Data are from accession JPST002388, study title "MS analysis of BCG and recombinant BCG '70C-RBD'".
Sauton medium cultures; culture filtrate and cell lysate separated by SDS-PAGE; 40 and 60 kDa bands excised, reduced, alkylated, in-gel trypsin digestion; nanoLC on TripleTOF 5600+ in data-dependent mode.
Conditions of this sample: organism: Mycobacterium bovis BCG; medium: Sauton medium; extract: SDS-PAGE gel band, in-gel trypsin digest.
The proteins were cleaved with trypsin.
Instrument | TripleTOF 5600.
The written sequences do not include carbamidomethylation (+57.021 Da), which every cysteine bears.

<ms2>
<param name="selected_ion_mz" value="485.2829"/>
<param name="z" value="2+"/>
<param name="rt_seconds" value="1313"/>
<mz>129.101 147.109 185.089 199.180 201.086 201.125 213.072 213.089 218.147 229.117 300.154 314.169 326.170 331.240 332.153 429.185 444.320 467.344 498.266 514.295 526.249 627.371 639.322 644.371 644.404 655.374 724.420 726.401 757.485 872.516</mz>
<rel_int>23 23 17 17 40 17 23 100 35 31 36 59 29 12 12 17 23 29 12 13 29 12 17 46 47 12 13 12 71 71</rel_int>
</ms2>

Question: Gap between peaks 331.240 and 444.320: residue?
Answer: Gap 113.080: leucine or isoleucine (L/I), residue mass 113.084.

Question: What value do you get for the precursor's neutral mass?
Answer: Multiplying (m/z − 1.00728) by 2 gives a neutral mass of 968.551 Da.

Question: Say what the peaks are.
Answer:
y(1) +K: 147.109
y(2) +A: 218.147
y(3) +L: 331.240
y(4) +L: 444.320
y(6) +AE: 644.404
y(7) +I: 757.485
y(8) +D: 872.516
b(2) +PD: 213.089
b(3) +I: 326.170
b(5) +AE: 526.249
b(6) +L: 639.322
y(1)-H2O: 129.101
y(2)-NH3: 201.125
y(6)-NH3: 627.371
a(2): 185.089
internal-AE: 201.086
internal-DI: 229.117
internal-DIA: 300.154
internal-IAE: 314.169

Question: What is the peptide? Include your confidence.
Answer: PDIAELLAK
Estimated probability: 0.99
Other contenders: none

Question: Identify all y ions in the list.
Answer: y1, y2, y3, y4, y6, y7 and y8.